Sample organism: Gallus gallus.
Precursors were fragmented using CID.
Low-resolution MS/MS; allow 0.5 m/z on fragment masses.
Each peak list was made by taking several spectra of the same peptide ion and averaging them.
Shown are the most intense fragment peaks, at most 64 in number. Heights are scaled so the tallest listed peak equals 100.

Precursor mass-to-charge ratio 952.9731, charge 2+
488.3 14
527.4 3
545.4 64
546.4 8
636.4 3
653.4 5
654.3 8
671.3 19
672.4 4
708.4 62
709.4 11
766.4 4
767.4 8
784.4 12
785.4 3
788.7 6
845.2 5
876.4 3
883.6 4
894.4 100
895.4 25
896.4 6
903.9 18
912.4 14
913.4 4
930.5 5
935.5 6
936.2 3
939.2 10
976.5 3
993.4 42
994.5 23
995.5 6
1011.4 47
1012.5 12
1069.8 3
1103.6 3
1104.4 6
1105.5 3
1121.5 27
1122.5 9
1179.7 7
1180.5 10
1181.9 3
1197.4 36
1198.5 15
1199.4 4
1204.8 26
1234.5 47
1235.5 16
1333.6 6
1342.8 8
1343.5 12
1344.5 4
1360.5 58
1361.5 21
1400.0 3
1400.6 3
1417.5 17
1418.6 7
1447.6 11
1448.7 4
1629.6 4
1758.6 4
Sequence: DTLQNVLQVWYGPDEK
Estimated confidence: 0.99
Also possible: -
Monoisotopic mass: 1903.9316 Da
Cleavages seen: 11 of 15
Protein: Vitellogenin-1 (VTG1, P87498)
Taxon: Gallus gallus
Fragment ions:
488.3 14 y4
527.4 3 none
545.4 64 y5
546.4 8 y5 M+1
636.4 3 none
653.4 5 b6-18
654.3 8 b6-17
671.3 19 b6
672.4 4 b6 M+1
708.4 62 y6
709.4 11 y6 M+1
766.4 4 b7-18
767.4 8 b7-17
784.4 12 b7
785.4 3 b7 M+1
788.7 6 none
845.2 5 none
876.4 3 y7-18
883.6 4 none
894.4 100 y7
895.4 25 none
896.4 6 none
903.9 18 none
912.4 14 b8
913.4 4 b8 M+1
930.5 5 none
935.5 6 none
936.2 3 none
939.2 10 none
976.5 3 y8-17
993.4 42 y8
994.5 23 none
995.5 6 none
1011.4 47 b9
1012.5 12 b9 M+1
1069.8 3 none
1103.6 3 y9-18
1104.4 6 y9-17
1105.5 3 y9-17 M+1
1121.5 27 y9
1122.5 9 y9 M+1
1179.7 7 b10-18
1180.5 10 b10-17
1181.9 3 none
1197.4 36 b10
1198.5 15 b10 M+1
1199.4 4 none
1204.8 26 none
1234.5 47 y10
1235.5 16 y10 M+1
1333.6 6 y11
1342.8 8 b11-18
1343.5 12 b11-17
1344.5 4 b11-17 M+1
1360.5 58 b11
1361.5 21 b11 M+1
1400.0 3 none
1400.6 3 b12-17
1417.5 17 b12
1418.6 7 b12 M+1
1447.6 11 y12
1448.7 4 y12 M+1
1629.6 4 b14
1758.6 4 b15